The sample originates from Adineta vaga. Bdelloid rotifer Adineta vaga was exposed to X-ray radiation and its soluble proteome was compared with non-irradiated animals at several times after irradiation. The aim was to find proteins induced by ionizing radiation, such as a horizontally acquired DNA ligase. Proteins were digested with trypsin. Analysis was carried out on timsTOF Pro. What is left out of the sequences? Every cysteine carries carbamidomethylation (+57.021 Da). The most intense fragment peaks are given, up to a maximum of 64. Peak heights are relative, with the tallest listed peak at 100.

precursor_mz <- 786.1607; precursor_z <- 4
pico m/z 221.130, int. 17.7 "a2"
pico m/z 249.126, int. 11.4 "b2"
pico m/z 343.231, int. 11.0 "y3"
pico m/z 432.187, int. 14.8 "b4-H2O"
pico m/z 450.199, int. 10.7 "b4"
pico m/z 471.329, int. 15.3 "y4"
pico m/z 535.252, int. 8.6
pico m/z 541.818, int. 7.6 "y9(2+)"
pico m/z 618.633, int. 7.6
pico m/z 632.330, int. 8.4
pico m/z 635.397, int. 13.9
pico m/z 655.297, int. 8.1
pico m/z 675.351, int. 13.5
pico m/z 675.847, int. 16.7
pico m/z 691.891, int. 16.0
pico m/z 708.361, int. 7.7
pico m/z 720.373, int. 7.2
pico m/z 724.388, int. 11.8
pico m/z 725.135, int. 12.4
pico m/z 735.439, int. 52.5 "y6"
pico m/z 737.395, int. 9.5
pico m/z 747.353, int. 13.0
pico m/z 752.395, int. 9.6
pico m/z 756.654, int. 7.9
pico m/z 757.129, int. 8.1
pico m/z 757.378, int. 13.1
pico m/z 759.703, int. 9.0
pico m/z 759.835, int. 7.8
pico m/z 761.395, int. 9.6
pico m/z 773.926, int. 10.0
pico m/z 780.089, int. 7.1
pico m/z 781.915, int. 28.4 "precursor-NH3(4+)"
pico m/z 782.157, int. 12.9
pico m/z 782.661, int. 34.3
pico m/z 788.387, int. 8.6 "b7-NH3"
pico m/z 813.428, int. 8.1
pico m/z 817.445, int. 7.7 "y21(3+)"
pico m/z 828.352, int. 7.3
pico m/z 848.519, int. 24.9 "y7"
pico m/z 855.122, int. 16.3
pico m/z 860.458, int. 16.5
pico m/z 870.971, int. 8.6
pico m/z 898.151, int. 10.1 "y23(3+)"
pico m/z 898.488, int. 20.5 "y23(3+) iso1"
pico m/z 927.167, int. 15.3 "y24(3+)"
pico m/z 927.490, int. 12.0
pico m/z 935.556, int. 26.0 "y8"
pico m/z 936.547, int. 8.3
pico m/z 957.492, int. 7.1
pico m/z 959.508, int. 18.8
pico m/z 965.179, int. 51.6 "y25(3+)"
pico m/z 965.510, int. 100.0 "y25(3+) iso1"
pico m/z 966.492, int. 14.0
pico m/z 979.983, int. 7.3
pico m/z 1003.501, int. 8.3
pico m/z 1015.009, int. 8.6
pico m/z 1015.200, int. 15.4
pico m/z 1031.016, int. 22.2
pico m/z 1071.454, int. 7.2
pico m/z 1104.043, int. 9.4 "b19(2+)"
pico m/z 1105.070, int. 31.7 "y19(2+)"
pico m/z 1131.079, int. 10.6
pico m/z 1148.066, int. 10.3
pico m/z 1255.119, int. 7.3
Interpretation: TFNSVE(+14.02)IKPEMIGHYLGEFSITYKPVK
Match probability: 0.30
Alternatives: TFNSVEIK(+14.02)PEMIGHYLGEFSITYKPVK (0.05)
Positional isomers that this scan does not fully resolve.